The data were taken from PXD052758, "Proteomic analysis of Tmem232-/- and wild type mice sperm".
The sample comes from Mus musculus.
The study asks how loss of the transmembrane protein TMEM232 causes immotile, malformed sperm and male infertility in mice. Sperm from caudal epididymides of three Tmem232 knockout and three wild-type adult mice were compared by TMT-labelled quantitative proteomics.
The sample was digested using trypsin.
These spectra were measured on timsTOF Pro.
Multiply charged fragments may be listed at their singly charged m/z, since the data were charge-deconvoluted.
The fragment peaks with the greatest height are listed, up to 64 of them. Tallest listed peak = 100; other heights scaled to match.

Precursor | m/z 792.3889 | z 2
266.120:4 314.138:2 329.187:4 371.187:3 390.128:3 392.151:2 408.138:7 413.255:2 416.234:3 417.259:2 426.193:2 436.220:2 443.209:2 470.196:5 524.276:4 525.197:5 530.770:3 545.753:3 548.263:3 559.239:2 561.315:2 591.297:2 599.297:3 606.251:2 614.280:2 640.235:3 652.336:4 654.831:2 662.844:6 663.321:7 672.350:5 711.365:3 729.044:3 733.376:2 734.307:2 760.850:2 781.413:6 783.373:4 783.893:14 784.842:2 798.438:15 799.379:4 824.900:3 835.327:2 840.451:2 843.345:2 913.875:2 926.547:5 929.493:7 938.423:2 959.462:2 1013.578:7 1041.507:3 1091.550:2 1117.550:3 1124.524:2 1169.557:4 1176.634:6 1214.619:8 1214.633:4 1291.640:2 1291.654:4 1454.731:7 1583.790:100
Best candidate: EYDYSKPIQGQQK
Conf.: confident
PTMs: none
Elemental formula: C70H106N18O24
Backbone bonds with an ion: 7 of 12
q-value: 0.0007
Marked peaks: 390.128 (b3-H2O+); 408.138 (b3+); 640.235 (b5-H2O+); 652.336 (int(PIQGQQ)); 781.413 (y7-NH3+); 783.373 (precursor-H2O++); 798.438 (y7+); 926.547 (y8+); 1013.578 (y9+); 1124.524 (b9+); 1176.634 (y10+); 1291.654 (y11+); 1454.731 (y12+)